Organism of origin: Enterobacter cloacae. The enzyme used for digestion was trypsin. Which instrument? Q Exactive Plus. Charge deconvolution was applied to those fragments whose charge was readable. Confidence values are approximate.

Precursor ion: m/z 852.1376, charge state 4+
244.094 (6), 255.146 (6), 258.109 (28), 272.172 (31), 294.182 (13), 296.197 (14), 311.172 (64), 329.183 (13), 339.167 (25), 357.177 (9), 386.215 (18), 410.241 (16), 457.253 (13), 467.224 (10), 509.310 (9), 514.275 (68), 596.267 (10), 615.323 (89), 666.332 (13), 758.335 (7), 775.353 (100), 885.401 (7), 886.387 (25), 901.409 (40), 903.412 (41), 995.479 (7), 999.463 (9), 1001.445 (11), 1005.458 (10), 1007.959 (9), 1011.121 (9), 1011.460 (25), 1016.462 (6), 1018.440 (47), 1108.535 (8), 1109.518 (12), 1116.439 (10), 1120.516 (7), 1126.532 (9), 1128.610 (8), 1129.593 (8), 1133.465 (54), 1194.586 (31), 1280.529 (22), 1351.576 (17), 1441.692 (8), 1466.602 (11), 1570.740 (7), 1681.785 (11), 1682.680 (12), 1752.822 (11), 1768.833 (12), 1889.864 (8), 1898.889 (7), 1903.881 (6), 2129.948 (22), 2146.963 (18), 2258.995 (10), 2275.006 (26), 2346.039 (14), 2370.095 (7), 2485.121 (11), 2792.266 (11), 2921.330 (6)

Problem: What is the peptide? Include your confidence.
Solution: {"EAGVQEADFLAHVDKLSEDAFDDQC(cam)TGANPR": "99%"}

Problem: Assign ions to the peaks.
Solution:
244.094  internal DQ
255.146  y2-NH3
258.109  b3
272.172  y2
329.183  a4
339.167  b4-H2O
357.177  b4
386.215  y3
457.253  y4
467.224  b5-H2O
514.275  y5
596.267  b6-H2O
615.323  y6
775.353  y7
885.401  y8-H2O
886.387  y8-NH3
903.412  y8
1018.440  y9
1116.439  y10-NH3
1133.465  y10
1280.529  y11
1351.576  y12
1466.602  y13
1682.680  y15
2275.006  y20
2346.039  y21
2370.095  b22-H2O
2485.121  b23-H2O
2792.266  y25
2921.330  y26

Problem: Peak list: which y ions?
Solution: y2, y3, y4, y5, y6, y7, y8, y9, y10, y11, y12, y13, y15, y20, y21, y25 and y26.

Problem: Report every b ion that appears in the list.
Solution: b3 and b4.